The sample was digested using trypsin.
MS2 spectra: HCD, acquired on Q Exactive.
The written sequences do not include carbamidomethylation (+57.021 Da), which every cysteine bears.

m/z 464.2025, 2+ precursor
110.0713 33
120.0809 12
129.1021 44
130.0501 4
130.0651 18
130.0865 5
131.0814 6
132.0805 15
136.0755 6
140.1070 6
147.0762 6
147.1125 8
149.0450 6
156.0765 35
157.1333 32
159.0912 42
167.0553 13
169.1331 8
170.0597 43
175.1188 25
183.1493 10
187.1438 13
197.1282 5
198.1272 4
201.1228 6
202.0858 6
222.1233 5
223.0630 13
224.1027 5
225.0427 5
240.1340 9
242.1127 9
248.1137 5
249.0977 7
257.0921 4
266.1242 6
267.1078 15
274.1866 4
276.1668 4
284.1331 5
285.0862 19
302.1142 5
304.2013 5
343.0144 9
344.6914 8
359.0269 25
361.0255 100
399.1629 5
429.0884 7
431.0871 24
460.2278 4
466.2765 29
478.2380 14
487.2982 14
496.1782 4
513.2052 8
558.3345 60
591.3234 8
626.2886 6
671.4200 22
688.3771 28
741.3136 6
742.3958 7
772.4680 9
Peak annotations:
156.0765: y1
284.1331: y2
399.1629: y3
513.2052: y4
626.2886: y5
741.3136: y6
302.1142: b2
266.1242: y2-H2O
267.1078: y2-NH3
496.1782: y4-NH3
110.0713: Imm-H
159.0912: Imm-W
Likeliest peptide: WDINDQH
How sure: probable, 95%
Theoretical neutral mass: 926.3882 Da | Intensity explained: 18% | Cleavages seen: 6 of 6 | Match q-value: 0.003 | Precursor neutral mass: 926.390 Da | Termini: one end was not made by the enzyme